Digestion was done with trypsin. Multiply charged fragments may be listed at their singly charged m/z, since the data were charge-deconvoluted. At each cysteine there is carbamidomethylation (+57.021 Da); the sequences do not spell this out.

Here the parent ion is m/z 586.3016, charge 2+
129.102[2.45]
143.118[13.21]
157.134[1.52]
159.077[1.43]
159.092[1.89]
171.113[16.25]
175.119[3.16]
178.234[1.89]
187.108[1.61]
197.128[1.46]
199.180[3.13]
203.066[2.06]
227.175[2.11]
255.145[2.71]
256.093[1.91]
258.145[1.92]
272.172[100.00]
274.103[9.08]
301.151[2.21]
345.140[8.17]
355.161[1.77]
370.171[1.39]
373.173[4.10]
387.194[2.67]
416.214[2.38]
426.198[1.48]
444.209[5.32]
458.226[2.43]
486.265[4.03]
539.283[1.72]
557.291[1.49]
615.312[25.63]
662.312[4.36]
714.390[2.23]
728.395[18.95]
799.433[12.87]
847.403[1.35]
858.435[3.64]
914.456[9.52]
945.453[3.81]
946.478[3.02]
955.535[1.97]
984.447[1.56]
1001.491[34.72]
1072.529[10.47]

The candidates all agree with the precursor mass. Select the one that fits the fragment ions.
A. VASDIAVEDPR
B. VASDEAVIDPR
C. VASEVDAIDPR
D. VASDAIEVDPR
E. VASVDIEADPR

D, namely VASDAIEVDPR. Matching the b and y ions to the spectrum gives 13 for A, 10 for B, 9 for C, 15 for D and 8 for E.

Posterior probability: 99%
Fragment annotation: 143.118 = a2, 159.077 = int AS, 171.113 = b2, 175.119 = y1, 203.066 = int SD, 255.145 = y2-NH3, 256.093 = int ASD-H2O, 258.145 = b3, 272.172 = y2, 274.103 = int ASD, 345.140 = int ASDA, 355.161 = b4-H2O, 370.171 = y3-NH3, 373.173 = b4, 387.194 = y3, 416.214 = a5, 426.198 = b5-H2O, 444.209 = b5, 486.265 = y4, 539.283 = b6-H2O, 557.291 = b6, 615.312 = y5, 728.395 = y6, 799.433 = y7, 914.456 = y8, 1001.491 = y9, 1072.529 = y10